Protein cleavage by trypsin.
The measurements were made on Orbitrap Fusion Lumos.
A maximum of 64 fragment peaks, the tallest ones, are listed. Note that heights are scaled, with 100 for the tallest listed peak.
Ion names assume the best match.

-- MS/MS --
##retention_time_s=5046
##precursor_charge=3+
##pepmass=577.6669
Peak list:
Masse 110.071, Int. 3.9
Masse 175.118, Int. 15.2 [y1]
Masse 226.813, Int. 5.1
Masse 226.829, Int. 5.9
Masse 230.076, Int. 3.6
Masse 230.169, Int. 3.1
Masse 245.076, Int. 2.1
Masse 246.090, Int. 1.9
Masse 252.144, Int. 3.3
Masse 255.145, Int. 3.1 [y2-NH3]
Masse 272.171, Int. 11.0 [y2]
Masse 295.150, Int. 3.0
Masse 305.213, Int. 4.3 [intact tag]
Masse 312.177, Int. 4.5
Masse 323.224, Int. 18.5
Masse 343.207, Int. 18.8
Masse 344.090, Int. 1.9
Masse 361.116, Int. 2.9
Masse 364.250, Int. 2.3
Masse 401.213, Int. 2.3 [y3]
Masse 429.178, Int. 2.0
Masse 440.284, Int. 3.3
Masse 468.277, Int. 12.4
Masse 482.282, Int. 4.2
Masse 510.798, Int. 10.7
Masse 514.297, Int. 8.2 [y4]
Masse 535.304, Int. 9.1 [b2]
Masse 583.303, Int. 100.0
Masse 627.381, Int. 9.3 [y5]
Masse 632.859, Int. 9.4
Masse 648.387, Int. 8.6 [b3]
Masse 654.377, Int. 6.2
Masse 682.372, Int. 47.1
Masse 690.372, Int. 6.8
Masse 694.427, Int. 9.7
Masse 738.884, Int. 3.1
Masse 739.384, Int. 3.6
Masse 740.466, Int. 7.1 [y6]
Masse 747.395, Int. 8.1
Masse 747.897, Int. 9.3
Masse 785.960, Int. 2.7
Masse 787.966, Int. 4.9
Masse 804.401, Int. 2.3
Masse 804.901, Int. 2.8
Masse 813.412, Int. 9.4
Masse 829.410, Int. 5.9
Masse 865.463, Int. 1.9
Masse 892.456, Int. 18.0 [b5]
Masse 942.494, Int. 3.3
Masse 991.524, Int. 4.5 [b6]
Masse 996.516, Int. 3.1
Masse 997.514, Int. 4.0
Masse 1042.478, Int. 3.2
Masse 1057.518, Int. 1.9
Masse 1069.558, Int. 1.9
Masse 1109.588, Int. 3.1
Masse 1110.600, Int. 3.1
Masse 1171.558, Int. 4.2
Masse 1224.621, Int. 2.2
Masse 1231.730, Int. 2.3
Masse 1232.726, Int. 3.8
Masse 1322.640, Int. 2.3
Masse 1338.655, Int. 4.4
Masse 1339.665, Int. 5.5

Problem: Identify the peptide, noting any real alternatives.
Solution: (+304.21)-TEIEDVLILEPR
Posterior probability: 99%

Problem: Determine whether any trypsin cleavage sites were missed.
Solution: Count: 0.

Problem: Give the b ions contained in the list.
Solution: b2, b3, b5 and b6.

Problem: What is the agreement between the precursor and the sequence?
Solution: +0.1 ppm, based on a calculated m/z of 577.6668.